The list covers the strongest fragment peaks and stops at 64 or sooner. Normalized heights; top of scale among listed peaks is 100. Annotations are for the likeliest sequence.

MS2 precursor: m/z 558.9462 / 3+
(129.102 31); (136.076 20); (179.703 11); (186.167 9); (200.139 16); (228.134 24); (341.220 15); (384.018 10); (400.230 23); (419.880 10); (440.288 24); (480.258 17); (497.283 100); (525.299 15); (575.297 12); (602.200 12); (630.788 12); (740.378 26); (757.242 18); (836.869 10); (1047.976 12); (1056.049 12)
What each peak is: 129.102 [a(1)]; 136.076 [immonium Y]; 200.139 [a(2)]; 228.134 [b(2)]; 341.220 [b(3)]; 400.230 [y(4)]; 440.288 [b(4)]; 480.258 [y(5)-NH3]; 497.283 [y(5)]; 740.378 [y(7)]
What it could be:
#1 (+57.02)-VALVYGQM(+15.99)NEPPGAR, probability 40%
Measured neutral mass: 1673.817 Da

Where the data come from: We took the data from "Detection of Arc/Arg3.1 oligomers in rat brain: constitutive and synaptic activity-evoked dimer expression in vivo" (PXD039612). In terms of species, the sample is from Rattus norvegicus. DSG-crosslinked tissue lysates immunoprecipitated (anti-Arc antibody or nanobody), SDS-PAGE, Coomassie-stained bands excised, in-gel trypsin digest; nanoLC C18 with Exploris 480, FAIMS (CV -45/-65 V), DDA. Protease used: trypsin. Spectra were acquired by HCD fragmentation; the instrument was Orbitrap Exploris 480.